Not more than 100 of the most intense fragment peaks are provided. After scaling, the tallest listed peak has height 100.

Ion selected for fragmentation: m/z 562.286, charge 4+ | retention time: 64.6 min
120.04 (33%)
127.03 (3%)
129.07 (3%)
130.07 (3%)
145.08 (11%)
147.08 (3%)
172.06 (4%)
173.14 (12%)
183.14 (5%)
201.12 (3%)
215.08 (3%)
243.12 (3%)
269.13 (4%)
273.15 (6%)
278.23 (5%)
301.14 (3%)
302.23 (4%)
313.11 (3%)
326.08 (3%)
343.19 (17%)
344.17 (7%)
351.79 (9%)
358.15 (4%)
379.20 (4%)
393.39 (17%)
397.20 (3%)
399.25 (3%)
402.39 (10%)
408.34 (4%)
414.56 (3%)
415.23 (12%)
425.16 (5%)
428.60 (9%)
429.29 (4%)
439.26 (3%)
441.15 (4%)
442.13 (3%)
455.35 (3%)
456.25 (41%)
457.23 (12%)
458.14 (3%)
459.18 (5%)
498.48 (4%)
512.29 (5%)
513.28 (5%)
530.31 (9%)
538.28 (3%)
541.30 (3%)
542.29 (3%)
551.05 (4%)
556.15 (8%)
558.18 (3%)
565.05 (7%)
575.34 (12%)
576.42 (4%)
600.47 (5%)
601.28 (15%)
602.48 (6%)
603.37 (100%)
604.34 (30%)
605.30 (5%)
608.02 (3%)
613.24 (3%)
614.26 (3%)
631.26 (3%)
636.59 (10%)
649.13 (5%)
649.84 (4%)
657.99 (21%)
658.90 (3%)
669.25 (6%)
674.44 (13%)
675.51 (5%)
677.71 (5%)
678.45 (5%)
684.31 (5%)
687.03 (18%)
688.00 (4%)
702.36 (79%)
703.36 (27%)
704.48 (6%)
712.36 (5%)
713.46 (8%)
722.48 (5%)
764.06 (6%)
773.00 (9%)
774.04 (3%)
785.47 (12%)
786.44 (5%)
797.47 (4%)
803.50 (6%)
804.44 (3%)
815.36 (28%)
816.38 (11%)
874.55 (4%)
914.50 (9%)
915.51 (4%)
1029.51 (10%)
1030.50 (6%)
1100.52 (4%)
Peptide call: RADIFVTATGNADVITADHMK (near certain)
Modified residues: none | Molecular formula: C96H156N28O32S | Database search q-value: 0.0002 | Protein match: Adenosylhomocysteinase (ahcY, A0ABU5LNU6) | Residues whose order the peaks leave open: R1-D3, V6-T7, G10-N11, I15-T16
Ion assignments: 147.08 -> y1, 278.23 -> y2, 415.23 -> y3, 530.31 -> y4, 601.28 -> y5, 815.36 -> y7, 914.50 -> y8, 1029.51 -> y9, 1100.52 -> y10, 636.59 -> y12^2+, 687.03 -> y13^2+, 722.48 -> y14^2+, 343.19 -> b3, 456.25 -> b4, 603.37 -> b5, 803.50 -> b7, 402.39 -> b7^2+, 874.55 -> b8, 397.20 -> y3-H2O, 512.29 -> y4-H2O, 713.46 -> y14-H2O^2+, 439.26 -> b4-NH3, 785.47 -> b7-H2O, 657.99 -> b13-H2O^2+, 575.34 -> a5, 674.44 -> a6, 351.79 -> b6^2+ or y6^2+, 702.36 -> y6 or b6, 773.00 -> y15^2+ or b15^2+, 120.04 -> imm(F), 457.23 -> b4 isotope, 602.48 -> y5 isotope, 604.34 -> b5 isotope, 804.44 -> b7 isotope, 816.38 -> y7 isotope, 915.51 -> y8 isotope, 1030.50 -> y9 isotope

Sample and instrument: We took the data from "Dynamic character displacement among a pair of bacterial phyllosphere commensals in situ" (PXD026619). The study's record names Rhizobium sp. Leaf68 and Sphingomonas sp. Leaf257. Protein cleavage by trypsin. The peptide ions were fragmented by HCD; the mass spectrometer was Orbitrap Fusion. Fragment m/z values are accurate only to about 0.5.